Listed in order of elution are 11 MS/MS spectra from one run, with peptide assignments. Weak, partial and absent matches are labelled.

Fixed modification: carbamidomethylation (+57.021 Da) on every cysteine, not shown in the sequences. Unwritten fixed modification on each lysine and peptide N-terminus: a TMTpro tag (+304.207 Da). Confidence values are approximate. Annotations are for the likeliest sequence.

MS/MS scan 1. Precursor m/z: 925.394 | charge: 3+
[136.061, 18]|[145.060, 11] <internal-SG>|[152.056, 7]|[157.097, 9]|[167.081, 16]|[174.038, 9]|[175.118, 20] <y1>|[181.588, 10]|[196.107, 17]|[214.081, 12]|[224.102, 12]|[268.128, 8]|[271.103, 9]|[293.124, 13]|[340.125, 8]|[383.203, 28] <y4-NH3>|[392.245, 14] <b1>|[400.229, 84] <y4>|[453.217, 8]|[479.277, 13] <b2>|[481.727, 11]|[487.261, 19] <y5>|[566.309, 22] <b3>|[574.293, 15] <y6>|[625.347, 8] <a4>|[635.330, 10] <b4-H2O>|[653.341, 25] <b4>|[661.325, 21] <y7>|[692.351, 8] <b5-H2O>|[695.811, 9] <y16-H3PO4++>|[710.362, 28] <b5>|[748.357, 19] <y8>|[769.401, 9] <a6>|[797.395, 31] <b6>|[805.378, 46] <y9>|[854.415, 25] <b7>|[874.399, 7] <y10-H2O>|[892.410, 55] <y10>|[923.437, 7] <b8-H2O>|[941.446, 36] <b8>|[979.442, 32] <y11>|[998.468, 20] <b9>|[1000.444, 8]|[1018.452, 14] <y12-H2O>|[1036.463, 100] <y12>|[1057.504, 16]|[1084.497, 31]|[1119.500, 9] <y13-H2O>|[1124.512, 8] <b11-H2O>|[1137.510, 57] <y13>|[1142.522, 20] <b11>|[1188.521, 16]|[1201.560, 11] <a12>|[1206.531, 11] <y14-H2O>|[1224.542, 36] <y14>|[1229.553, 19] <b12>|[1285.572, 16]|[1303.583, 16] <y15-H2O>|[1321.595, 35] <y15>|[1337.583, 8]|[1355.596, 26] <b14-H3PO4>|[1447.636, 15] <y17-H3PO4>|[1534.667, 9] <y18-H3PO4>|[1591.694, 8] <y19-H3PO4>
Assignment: SSSSGSGSGSGSGS[+79.9663]PSTGSSGSSSSPGAR (98%)

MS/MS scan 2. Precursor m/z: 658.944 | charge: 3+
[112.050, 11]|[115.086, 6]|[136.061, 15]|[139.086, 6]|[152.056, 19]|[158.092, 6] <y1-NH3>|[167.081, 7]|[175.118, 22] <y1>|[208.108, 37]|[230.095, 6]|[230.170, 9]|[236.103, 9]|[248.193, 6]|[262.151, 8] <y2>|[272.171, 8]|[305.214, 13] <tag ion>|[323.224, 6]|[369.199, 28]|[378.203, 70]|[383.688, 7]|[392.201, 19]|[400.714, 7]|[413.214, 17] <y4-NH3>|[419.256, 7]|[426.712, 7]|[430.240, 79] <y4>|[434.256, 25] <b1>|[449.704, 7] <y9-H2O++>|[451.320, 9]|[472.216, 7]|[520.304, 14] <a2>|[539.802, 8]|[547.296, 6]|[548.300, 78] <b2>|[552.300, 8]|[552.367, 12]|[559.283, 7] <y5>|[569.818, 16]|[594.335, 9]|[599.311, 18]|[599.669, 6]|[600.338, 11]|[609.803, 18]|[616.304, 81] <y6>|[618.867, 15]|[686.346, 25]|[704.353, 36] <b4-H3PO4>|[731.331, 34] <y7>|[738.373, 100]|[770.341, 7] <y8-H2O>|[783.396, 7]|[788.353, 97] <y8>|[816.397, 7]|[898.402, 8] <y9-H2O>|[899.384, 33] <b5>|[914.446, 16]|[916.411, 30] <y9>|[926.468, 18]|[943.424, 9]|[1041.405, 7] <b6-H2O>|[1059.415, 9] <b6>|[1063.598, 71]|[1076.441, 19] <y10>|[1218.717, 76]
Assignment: ENSS[+79.9663]PCQGN[+0.9840]GEPASR (90%)

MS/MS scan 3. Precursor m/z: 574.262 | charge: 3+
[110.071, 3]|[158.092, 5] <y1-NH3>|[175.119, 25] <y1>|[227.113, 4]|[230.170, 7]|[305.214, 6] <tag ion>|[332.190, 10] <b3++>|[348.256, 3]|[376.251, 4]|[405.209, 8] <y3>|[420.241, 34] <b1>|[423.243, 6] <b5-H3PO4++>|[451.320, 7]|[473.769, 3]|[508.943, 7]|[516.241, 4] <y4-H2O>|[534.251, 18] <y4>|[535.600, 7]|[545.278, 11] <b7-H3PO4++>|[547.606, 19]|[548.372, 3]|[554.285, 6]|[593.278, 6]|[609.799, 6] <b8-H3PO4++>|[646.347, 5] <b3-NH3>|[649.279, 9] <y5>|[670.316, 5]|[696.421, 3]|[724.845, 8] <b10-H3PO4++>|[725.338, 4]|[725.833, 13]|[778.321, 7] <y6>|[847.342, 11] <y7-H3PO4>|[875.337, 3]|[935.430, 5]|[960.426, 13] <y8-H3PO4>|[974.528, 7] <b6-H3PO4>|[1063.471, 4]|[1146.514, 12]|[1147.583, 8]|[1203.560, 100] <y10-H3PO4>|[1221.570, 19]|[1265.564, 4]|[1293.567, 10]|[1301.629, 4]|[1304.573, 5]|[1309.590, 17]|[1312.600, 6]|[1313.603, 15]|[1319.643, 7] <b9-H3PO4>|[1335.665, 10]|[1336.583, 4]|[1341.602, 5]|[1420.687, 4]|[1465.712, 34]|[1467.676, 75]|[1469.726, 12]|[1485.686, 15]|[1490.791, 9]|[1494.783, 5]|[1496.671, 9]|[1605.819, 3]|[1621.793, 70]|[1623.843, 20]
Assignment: DSRIS[+79.9663]EDETER (99%)

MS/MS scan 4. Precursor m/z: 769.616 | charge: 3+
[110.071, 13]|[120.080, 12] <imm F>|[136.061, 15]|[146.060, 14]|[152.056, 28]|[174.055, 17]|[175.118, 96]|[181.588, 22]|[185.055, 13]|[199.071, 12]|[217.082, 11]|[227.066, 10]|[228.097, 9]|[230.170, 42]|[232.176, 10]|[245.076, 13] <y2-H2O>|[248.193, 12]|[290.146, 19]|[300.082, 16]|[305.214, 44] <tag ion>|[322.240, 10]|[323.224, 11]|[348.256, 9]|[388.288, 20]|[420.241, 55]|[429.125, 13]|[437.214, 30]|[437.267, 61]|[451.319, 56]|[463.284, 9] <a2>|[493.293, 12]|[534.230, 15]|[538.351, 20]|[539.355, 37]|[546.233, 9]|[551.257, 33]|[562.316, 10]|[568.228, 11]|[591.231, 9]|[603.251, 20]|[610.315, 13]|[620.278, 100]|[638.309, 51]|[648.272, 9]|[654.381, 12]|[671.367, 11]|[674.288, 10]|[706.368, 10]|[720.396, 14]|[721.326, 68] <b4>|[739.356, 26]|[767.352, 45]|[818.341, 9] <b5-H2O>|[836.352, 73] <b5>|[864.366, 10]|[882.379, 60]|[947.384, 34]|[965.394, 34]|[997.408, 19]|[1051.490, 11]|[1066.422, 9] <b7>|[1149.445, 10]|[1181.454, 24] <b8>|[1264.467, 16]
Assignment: GEDDDDDDDFNENDEED (40%) or something unlisted (60%)

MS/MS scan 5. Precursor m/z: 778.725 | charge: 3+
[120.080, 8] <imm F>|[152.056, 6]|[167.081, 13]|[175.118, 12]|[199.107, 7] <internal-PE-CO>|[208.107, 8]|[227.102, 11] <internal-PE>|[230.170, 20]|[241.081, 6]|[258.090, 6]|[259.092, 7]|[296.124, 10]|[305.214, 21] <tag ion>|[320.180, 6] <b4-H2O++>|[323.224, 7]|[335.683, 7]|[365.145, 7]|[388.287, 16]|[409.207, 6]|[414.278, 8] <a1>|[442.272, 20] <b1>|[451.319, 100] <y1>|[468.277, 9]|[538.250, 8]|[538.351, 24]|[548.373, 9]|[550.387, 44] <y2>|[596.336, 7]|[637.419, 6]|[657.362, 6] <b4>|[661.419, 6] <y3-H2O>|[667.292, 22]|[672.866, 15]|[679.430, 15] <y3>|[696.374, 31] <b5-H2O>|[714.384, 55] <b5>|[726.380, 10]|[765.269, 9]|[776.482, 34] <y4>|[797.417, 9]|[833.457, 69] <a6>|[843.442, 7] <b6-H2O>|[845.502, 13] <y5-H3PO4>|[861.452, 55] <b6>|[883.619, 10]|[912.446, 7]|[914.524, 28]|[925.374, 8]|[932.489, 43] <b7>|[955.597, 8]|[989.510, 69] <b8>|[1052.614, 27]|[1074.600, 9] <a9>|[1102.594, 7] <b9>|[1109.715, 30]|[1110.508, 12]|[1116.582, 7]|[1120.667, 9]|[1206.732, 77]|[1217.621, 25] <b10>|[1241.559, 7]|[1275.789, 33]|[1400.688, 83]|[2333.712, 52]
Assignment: HGGTGFAGIDSSS[+79.9663]PEVK (85%) or HGGTGFAGIDS[+79.9663]SSPEVK (5%) or HGGTGFAGIDSS[+79.9663]SPEVK (5%)

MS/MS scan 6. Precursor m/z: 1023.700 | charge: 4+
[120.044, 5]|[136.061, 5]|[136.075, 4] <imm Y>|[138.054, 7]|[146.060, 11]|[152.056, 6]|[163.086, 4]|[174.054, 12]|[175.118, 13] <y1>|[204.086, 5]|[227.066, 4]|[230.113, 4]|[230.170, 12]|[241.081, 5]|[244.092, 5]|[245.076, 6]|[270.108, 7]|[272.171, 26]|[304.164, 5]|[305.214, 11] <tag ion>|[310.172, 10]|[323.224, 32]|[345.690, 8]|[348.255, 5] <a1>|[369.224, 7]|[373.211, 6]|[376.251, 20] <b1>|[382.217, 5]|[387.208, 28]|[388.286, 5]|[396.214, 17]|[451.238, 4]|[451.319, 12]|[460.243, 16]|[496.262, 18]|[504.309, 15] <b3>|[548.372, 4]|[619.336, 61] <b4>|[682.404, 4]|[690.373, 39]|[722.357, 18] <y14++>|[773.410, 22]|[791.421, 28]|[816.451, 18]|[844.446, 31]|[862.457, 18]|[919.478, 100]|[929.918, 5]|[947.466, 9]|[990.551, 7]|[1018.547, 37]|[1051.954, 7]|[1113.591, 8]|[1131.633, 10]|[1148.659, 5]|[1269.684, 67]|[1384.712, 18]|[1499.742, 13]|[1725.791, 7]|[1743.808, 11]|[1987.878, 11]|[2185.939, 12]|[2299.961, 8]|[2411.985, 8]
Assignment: AAGDDEAMFIDENFCTALEY[+79.9663]GLPPTAGWGM[+15.9949]GIDR as its M+1 isotope (30%) or something unlisted (70%)

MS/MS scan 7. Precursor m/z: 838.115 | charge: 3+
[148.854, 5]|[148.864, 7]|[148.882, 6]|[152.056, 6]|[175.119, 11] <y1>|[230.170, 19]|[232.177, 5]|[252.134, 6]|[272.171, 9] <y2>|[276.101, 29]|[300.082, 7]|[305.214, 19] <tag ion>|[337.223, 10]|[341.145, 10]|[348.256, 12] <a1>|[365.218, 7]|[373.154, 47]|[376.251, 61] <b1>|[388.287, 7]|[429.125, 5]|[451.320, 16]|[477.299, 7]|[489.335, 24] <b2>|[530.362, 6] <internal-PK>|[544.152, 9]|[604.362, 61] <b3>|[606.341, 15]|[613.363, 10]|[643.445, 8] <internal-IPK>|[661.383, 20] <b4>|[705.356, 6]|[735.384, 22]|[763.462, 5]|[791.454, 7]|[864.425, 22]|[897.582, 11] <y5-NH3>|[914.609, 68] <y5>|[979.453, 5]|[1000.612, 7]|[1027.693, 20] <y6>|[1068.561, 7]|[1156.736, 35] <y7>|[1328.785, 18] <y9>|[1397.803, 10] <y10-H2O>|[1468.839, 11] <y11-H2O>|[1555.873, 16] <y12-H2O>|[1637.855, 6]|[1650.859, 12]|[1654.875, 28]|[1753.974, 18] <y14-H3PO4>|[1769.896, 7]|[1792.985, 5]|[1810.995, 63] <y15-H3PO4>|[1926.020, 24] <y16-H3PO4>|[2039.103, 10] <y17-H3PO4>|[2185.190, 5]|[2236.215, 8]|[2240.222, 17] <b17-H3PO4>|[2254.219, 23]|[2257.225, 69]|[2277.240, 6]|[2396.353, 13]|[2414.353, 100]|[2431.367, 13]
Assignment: AIN[+0.9840]GPT[+79.9663]SASGDEIPKLPR (90%)

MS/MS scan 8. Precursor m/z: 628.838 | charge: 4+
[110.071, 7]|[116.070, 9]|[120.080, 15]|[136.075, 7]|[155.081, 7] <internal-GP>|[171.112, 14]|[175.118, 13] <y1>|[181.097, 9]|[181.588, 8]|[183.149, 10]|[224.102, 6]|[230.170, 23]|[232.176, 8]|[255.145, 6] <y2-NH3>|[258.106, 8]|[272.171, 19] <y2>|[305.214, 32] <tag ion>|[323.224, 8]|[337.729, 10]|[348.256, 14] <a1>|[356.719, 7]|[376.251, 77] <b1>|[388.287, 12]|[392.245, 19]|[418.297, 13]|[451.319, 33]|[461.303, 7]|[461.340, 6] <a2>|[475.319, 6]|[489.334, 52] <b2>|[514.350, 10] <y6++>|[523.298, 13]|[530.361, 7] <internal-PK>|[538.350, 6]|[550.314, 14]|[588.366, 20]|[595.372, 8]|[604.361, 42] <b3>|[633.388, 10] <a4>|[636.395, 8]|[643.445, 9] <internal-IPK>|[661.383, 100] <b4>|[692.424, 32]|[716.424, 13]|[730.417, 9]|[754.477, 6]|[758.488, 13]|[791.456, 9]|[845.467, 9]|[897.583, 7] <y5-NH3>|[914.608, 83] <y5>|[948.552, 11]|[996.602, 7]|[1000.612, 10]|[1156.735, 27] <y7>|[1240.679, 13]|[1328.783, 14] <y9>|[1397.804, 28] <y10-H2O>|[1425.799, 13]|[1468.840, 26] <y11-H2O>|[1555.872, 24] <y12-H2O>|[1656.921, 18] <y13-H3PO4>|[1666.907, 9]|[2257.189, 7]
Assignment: AIN[+0.9840]GPT[+79.9663]SASGDEIPKLPR (90%)

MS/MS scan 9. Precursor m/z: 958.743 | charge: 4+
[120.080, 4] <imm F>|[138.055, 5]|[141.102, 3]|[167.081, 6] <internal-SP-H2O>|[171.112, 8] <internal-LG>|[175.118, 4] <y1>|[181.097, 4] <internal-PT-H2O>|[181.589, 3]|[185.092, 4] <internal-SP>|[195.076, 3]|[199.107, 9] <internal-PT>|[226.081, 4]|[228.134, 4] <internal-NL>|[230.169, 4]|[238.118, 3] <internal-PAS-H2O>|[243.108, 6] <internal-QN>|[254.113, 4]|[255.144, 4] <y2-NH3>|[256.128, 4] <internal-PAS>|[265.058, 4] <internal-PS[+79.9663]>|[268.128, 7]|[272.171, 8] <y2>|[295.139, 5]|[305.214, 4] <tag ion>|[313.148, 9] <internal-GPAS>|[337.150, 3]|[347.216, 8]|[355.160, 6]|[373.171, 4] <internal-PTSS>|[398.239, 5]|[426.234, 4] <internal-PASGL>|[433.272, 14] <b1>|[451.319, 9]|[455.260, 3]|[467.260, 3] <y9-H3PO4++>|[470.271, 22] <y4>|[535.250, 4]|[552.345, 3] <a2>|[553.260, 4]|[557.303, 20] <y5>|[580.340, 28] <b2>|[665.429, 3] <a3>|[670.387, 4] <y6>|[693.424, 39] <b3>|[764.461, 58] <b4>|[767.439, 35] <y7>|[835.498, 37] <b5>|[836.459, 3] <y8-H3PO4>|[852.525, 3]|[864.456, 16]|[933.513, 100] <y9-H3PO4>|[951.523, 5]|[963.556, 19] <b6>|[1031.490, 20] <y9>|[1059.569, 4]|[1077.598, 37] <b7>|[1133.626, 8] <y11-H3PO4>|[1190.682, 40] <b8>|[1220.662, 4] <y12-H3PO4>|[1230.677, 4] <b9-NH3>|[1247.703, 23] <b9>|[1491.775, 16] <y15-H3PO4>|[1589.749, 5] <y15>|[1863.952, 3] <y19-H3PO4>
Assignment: QFIAAQNLGPASGLPTPTSSPSSSSLPS[+79.9663]PLSPTPR (99%)

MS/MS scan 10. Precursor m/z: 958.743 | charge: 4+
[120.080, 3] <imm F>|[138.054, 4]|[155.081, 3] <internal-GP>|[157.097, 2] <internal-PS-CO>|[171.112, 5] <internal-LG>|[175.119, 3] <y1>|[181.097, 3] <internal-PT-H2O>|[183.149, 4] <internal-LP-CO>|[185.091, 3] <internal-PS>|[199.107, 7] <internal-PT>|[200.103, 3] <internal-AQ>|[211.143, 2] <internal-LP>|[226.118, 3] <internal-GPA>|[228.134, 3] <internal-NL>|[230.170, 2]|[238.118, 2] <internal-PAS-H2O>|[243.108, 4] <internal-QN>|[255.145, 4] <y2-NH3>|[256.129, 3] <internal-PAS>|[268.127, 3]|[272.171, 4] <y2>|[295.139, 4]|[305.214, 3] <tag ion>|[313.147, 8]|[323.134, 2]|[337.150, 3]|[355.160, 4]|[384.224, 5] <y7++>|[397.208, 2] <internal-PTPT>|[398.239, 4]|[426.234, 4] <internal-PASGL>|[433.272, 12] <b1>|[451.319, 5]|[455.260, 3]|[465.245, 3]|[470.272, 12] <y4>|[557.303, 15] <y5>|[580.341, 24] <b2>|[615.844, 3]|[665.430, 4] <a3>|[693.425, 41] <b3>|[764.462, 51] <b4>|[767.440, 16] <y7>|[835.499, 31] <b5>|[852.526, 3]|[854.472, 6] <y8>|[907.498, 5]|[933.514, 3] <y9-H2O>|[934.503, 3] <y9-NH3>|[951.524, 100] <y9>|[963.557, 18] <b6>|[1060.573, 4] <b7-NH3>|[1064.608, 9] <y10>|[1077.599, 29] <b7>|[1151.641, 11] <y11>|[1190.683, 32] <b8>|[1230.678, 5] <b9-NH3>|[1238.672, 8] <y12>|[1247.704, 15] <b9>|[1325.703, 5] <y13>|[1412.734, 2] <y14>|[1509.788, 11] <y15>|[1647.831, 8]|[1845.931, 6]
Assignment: QFIAAQNLGPASGLPTPTSS[+79.9663]PSSSSLPSPLSPTPR (45%) or QFIAAQNLGPASGLPT[+79.9663]PTSSPSSSSLPSPLSPTPR (25%) or QFIAAQNLGPAS[+79.9663]GLPTPTSSPSSSSLPSPLSPTPR (10%) or QFIAAQNLGPASGLPTPTS[+79.9663]SPSSSSLPSPLSPTPR (10%)

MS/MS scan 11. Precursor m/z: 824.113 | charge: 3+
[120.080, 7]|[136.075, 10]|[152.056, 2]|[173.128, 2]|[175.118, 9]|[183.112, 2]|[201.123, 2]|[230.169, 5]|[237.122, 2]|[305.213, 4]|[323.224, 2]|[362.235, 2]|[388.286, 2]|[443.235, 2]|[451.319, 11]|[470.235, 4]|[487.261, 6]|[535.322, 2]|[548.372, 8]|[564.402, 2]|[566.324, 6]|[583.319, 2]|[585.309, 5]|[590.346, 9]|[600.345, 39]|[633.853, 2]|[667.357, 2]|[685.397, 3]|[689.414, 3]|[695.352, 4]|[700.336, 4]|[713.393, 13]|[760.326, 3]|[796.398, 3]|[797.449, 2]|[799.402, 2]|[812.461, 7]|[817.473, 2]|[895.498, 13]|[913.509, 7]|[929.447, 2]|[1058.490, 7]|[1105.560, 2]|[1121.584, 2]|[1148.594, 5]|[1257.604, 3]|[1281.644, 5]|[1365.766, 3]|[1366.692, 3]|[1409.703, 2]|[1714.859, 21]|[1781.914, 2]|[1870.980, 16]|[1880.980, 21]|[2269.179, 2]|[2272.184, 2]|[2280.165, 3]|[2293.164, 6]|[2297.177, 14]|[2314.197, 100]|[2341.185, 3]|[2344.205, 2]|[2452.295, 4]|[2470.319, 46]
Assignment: no reliable match

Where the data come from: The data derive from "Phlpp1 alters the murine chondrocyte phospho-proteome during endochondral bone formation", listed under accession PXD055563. This sample is of Mus musculus origin. Sample details: material: chondrocytes; extract: phosphopeptide enriched (Fe-NTA); fraction: 08. Proteins were proteolysed with trypsin. The mass spectrometer was Orbitrap Fusion Lumos.